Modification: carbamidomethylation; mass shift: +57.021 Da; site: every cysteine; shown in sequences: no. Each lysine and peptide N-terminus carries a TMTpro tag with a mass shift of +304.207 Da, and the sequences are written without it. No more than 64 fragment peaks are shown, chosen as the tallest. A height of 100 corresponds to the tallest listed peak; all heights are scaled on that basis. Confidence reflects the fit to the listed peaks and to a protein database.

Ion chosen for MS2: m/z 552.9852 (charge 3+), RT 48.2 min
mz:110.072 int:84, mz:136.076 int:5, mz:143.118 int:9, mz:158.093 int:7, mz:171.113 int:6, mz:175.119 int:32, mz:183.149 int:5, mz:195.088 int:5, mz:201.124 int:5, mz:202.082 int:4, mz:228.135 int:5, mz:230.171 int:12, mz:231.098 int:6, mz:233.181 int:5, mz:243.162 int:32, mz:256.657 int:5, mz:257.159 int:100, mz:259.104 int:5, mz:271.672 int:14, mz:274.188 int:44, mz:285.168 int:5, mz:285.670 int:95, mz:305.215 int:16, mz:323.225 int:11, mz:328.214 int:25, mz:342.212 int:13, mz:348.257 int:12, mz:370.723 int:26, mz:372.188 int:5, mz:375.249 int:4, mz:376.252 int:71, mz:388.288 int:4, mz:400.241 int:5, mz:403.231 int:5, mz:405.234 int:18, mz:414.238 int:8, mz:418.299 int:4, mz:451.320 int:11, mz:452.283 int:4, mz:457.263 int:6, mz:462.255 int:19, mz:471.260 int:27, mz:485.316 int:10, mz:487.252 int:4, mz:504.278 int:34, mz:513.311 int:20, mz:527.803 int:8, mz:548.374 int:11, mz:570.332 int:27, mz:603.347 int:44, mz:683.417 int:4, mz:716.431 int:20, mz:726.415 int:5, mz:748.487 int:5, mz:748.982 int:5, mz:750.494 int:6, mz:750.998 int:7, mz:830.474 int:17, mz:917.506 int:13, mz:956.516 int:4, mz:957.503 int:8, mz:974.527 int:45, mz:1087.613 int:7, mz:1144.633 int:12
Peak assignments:
  175.119 y1
  274.188 y2
  403.231 y3
  504.278 y4
  603.347 y5
  716.431 y6
  830.474 y7
  917.506 y8
  974.527 y9
  1087.613 y10
  1144.633 y11
  376.252 b1
  513.311 b2
  257.159 b2^2
  570.332 b3
  285.670 b3^2
  683.417 b4
  342.212 b4^2
  370.723 b5^2
  414.238 b6^2
  471.260 b7^2
  527.803 b8^2
  158.093 y1-NH3
  487.252 y4-NH3
  956.516 y9-H2O
  957.503 y9-NH3
  405.234 b6-H2O^2
  462.255 b7-H2O^2
  348.257 a1
  485.316 a2
  143.118 internal-GL-CO
  171.113 internal-GL
  195.088 internal-HG
  201.124 internal-VT
  202.082 internal-SN
  228.135 internal-NL
  231.098 internal-TE
  259.104 internal-GSN
  372.188 internal-LGSN
  110.072 imm(H)
  305.215 cleaved tag
Peptide candidates:
1. AHGLGSNLVTEVR	99%
Mods: only the fixed ones
Elemental formula: C65[13C]7H122N20[15N]2O22
Species: Homo sapiens

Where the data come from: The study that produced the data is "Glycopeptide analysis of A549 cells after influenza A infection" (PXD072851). The sample: organism: Homo sapiens; influenza A virus; strain: A549; material: cells; fraction: F14. Digestion of the proteins employed trypsin. The fragmentation method was HCD.